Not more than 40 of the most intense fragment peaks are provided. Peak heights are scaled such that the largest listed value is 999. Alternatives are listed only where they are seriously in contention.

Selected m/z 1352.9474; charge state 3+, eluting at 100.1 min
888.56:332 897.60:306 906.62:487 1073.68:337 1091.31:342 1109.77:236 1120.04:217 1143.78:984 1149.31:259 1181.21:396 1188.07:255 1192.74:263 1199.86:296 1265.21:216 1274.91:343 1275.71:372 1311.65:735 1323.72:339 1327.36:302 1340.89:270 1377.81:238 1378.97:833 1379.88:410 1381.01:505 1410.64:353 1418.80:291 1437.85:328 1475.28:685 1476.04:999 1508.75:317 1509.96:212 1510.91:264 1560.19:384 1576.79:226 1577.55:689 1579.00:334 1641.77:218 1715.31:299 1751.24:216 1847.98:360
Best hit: TYYSDFESDIKSPNTEIYQHEMPGGQYSNLSQQAK selected as M+1 (0.30); or TYYSDFESDIKSPN(+0.98)TEIYQHEMPGGQYSNLSQQAK (0.05); or anything else (0.65)
Explained peaks (top candidate): 1274.91 [b21++]; 1377.81 [y13]; 1508.75 [y14]

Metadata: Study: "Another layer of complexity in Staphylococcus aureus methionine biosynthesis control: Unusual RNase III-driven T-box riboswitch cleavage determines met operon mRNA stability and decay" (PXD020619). The material is from Staphylococcus aureus subsp. aureus str. Newman. The proteins had been digested by trypsin. Fragmentation type: CID. Low-resolution MS/MS; allow 0.5 m/z on fragment masses.